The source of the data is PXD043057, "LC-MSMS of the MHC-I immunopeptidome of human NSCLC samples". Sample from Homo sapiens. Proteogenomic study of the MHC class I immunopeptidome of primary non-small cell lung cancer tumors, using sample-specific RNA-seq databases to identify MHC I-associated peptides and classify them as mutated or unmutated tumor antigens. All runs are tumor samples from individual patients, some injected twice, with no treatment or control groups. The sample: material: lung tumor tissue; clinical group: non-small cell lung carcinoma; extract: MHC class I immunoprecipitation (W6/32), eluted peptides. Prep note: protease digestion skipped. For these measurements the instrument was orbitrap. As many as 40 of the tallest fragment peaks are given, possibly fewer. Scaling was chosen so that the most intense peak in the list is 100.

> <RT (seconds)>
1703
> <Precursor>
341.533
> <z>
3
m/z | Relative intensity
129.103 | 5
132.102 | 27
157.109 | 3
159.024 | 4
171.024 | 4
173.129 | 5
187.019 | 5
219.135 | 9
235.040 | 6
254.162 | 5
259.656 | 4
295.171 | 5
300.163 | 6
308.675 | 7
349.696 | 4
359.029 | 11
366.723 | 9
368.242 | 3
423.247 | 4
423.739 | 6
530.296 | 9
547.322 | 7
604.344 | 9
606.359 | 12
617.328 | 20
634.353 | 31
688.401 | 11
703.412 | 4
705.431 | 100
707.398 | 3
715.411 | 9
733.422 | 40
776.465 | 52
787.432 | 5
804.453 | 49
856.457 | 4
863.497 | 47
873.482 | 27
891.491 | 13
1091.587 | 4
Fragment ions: y1 +L 132.102; y2 +S 219.135; b2 +RP 254.162; b4 +RH 547.322; b5 +S 634.353; b6 +V 733.422; b7 +A 804.453; b8 +S 891.491; b4-NH3 530.296; b5-NH3 617.328; b5-H2O(2+) 308.675; b6-H2O 715.411; b7-NH3 787.432; b8-H2O 873.482; a5 606.359; a6 705.431; a7 776.465; a8 863.497
Sequences that fit:
  RPRHSVASL - confident
Matched intensity: 80%; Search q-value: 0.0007; Protein: Lysine-specific demethylase 5A (KDM5A, P29375); Protein positions: 966-974; Order taken from the database: R1-P2, R3-H4